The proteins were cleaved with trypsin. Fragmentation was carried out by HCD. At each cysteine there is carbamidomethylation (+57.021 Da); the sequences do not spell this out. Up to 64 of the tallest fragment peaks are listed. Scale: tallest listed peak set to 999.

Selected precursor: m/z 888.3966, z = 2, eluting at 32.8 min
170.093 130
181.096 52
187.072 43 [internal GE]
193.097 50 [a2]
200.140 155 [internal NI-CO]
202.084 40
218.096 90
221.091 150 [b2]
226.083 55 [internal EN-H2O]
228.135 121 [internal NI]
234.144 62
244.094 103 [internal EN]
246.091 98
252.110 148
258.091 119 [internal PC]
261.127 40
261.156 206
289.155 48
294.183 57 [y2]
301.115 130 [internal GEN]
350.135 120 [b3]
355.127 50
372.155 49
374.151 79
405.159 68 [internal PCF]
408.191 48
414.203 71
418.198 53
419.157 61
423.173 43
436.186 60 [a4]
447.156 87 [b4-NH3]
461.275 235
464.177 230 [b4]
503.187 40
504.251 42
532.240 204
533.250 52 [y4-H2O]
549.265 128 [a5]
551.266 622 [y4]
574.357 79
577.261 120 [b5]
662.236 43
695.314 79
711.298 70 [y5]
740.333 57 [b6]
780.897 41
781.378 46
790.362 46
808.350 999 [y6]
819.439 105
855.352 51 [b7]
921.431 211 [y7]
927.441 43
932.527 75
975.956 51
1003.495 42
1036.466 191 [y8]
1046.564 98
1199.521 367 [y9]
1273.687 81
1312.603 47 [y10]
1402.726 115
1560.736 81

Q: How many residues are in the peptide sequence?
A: 14 residues long.

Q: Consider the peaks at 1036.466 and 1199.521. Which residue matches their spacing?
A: The match is tyrosine (Y): gap 163.055, residue mass 163.063.

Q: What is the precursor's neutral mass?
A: 1774.779 Da, which is the difference m/z − 1.00728 multiplied by 2.

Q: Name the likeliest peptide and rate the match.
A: YGENIYDIPCPCFK (high)

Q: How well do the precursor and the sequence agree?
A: The theoretical value, m/z 888.3920, yields a relative error of +5.2 ppm.

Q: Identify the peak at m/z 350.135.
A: m/z 350.135 is b3: the first 3 residues (YGE), charge 1+.

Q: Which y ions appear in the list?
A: y2, y4, y5, y6, y7, y8, y9 and y10.

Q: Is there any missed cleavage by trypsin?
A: No missed cleavages.